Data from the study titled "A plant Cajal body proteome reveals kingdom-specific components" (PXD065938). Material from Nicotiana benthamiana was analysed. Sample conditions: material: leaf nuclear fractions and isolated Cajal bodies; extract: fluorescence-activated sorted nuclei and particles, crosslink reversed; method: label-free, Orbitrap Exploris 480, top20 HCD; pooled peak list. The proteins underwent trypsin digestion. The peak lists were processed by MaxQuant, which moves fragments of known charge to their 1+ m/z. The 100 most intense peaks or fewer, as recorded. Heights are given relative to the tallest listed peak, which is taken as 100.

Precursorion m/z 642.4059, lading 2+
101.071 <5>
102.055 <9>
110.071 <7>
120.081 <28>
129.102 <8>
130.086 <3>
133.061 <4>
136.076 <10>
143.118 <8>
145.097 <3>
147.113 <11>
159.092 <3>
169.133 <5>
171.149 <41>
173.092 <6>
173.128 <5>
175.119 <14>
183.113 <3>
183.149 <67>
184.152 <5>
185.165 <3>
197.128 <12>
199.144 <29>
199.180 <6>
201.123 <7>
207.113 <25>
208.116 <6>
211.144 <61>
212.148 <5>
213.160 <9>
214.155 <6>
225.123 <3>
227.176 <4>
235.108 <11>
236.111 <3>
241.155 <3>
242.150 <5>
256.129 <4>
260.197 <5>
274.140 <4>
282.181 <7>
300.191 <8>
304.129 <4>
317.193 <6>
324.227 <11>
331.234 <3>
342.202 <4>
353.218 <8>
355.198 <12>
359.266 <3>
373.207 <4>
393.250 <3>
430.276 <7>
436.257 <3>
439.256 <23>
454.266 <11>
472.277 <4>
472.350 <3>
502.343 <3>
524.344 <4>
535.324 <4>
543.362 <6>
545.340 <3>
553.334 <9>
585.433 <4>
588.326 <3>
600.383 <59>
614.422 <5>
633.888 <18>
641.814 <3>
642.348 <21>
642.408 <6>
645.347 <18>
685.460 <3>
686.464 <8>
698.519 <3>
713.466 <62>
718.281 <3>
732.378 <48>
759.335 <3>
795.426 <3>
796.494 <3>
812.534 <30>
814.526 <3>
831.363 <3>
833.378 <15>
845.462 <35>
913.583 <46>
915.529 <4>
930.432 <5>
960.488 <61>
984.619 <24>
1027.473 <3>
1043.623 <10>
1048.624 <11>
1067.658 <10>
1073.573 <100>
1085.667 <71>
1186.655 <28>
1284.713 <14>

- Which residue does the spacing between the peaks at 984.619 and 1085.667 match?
  The gap is 101.048, which matches threonine (T), residue mass 101.048.

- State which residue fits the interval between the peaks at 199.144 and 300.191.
  The match is threonine (T): gap 101.047, residue mass 101.048.

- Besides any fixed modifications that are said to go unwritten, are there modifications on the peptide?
  The answer is no.

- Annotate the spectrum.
  175.12,y1
317.19,y3
430.28,y4
543.36,y5
600.38,y6
713.47,y7
812.53,y8
913.58,y9
984.62,y10
1085.67,y11
199.14,b2
300.19,b3
472.28,b5
1067.66,y11-18
282.18,b3-18
353.22,b4-18
454.27,b5-18
553.33,b6-18
171.15,a2
633.89,p-17^2+
642.41,p^2+
256.13,int TAT-18
274.14,int TAT
373.21,int VTAT

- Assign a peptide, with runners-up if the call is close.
  VVTATVLGILAAR - confident, 99%

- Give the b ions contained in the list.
  b2, b3 and b5.

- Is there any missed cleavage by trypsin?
  None.